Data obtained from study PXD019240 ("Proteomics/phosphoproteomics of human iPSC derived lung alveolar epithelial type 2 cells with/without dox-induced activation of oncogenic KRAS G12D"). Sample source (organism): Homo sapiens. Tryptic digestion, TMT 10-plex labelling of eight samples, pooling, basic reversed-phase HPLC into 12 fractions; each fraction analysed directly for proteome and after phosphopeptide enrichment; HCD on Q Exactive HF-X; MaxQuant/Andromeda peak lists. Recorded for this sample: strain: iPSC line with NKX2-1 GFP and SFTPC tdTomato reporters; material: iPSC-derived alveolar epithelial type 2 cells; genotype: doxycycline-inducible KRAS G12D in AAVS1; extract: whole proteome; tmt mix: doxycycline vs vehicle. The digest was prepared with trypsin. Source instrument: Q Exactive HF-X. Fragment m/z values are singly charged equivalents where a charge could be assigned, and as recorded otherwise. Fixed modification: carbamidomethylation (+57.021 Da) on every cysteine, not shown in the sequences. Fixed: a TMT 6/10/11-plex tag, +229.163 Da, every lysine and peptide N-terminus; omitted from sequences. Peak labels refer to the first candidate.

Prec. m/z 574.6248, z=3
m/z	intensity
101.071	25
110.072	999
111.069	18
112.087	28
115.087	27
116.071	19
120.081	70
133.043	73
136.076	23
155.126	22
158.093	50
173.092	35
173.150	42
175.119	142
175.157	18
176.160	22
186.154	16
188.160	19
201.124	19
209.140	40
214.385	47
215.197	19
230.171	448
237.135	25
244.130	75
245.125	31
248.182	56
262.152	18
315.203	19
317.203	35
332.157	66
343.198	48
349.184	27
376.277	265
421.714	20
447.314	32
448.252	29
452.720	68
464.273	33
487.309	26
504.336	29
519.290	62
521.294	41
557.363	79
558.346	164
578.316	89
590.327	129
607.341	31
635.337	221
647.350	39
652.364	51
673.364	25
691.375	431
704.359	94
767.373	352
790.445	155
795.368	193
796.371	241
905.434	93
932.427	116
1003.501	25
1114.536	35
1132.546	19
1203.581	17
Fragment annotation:
- H immonium, 110.07
- R-NH3 immonium, 112.09
- F immonium, 120.08
- C(cam) immonium, 133.04
- y1-NH3, 158.09
- int. TA, 173.09
- y1, 175.12
- int. VT, 201.12
- int. HV-CO, 209.14
- tag ion, 230.17
- int. HV, 237.14
- int. TAA, 244.13
- y2-NH3, 245.13
- y2, 262.15
- b1, 317.20
- y3-NH3, 332.16
- int. VTAA, 343.20
- y3, 349.18
- y4, 448.25
- b2, 464.27
- y5, 519.29
- b3, 521.29
- b4, 578.32
- y6, 590.33
- a5, 607.34
- b5, 635.34
- y7-H2O, 673.36
- y7, 691.38
- a6, 767.37
- y8, 790.45
- b6, 795.37
- b7, 932.43
- b9-H2O, 1114.54
- b9, 1132.55
- b10, 1203.58
Candidate peptides: {"SFGGGCHVTAAVSSR": "very strong"}
PTMs: only the fixed ones
Monoisotopic mass: 1720.8518 Da
Precursor mass error: +0.5 ppm
Backbone bonds with an ion: 14 of 14
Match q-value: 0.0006
Precursor neutral mass: 1720.853 Da
Residues the ladder does not order: none